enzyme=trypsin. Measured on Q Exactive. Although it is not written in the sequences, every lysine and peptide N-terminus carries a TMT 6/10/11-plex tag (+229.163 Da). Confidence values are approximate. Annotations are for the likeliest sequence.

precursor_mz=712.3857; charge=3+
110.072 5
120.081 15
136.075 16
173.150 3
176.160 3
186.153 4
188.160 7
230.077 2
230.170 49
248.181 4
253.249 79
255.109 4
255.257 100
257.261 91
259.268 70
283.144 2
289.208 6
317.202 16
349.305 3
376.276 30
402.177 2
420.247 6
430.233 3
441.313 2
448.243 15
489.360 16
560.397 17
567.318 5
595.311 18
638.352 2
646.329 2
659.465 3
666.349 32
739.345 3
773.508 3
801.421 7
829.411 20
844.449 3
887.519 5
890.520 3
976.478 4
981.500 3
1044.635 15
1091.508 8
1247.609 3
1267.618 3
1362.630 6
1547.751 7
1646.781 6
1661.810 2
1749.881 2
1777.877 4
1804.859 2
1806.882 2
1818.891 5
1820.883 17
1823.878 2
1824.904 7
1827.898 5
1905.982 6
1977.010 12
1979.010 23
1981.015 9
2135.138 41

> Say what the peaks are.
| m/z | ion |
|---|---|
| 376.276 | y1 +K |
| 489.360 | y2 +L |
| 560.397 | y3 +A |
| 659.465 | y4 +V |
| 773.508 | y5 +N |
| 1044.635 | y7 +RD |
| 844.449 | y12^2+ |
| 317.202 | b1 +S |
| 448.243 | b2 +M |
| 595.311 | b3 +F |
| 666.349 | b4 +A |
| 829.411 | b5 +Y |
| 976.478 | b6 +F |
| 1091.508 | b7 +D |
| 1247.609 | b8 +R |
| 1362.630 | b9 +D |
| 1646.781 | b12 +NVA |
| 430.233 | b2-H2O |
| 289.208 | a1 |
| 420.247 | a2 |
| 567.318 | a3 |
| 638.352 | a4 |
| 801.421 | a5 |
| 2135.138 | precursor |
| 120.081 | Imm-F |
| 136.075 | Imm-Y |
| 230.170 | intact tag |

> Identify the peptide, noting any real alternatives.
SMFAYFDRDNVALK, 99%

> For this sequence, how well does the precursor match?
The calculated value is m/z 712.3835, and the resulting error is +3.1 ppm.